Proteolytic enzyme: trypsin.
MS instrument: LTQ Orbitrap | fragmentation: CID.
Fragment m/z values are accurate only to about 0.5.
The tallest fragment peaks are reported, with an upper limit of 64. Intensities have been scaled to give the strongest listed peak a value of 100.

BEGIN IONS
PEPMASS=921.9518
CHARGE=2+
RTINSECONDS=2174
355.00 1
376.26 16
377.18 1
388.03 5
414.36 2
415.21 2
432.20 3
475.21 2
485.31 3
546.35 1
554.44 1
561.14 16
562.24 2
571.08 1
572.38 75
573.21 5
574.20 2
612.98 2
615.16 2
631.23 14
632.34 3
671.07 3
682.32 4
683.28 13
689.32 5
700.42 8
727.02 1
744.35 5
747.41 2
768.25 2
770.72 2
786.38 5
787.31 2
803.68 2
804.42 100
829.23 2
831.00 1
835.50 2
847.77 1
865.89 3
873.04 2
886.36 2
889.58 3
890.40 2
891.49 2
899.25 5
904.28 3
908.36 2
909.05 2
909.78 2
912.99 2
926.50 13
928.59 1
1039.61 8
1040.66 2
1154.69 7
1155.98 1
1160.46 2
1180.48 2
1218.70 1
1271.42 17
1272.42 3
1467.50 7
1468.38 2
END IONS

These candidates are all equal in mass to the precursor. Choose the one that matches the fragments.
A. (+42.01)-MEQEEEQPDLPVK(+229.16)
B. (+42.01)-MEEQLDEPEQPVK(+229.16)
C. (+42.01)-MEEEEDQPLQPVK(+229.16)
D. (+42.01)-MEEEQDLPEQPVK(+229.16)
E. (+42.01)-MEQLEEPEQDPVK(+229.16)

(+42.01)-MEEEQDLPEQPVK(+229.16), option D. b and y ions matched in the spectrum: 9 for A, 11 for B, 10 for C, 16 for D and 8 for E.

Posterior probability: 0.99
Identified fragments:
376.26 y1
377.18 y1 iso1
432.20 b3
475.21 y2
561.14 b4
562.24 b4 iso1
572.38 y3
573.21 y3 iso1
671.07 b5-H2O
683.28 y4-NH3
689.32 b5
700.42 y4
786.38 b6-H2O
804.42 b6
899.25 b7-H2O
912.99 prec-H2O^2+
926.50 y6
1039.61 y7
1040.66 y7 iso1
1154.69 y8
1271.42 b10
1272.42 b10 iso1
1467.50 b12
1468.38 b12 iso1